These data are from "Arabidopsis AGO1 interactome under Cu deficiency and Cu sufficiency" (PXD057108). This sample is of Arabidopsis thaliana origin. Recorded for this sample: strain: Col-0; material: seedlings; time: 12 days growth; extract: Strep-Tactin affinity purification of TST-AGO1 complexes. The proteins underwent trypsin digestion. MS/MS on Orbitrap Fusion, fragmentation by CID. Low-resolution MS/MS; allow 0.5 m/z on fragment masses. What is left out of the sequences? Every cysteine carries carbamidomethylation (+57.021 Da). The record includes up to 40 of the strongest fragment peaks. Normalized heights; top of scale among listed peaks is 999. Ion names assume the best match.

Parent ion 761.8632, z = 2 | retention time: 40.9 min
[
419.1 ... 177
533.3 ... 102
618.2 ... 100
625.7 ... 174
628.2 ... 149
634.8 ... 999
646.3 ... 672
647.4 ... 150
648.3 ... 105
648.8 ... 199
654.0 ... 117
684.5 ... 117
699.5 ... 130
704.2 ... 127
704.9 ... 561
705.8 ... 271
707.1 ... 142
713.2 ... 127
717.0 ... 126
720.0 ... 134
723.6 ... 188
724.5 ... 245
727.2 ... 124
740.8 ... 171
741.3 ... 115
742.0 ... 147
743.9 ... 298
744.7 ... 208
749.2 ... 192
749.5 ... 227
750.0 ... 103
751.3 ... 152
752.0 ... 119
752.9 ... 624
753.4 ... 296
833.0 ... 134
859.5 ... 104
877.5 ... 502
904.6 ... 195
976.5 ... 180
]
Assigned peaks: {"533.3": "y5", "749.5": "y7", "877.5": "y8", "976.5": "y9", "419.1": "b4", "646.3": "b6", "859.5": "y8-H2O", "628.2": "b6-H2O", "618.2": "a6", "752.9": "precursor-H2O(2+)", "647.4": "b6 iso1"}
Candidates: {"[-17.0265]-QSGYQVQTDTSAVR": "fairly high"}
Molecular formula: C63H99N19O25; Calculated mass: 1521.7059 Da; Precursor mass error: +3.9 ppm; Intensity explained: 33%; Backbone bonds with an ion: 5 of 13; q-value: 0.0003; Precursor neutral mass: 1521.712 Da; Order not fixed by the main ion series: Q1-Y4, T8-D9, T10-R14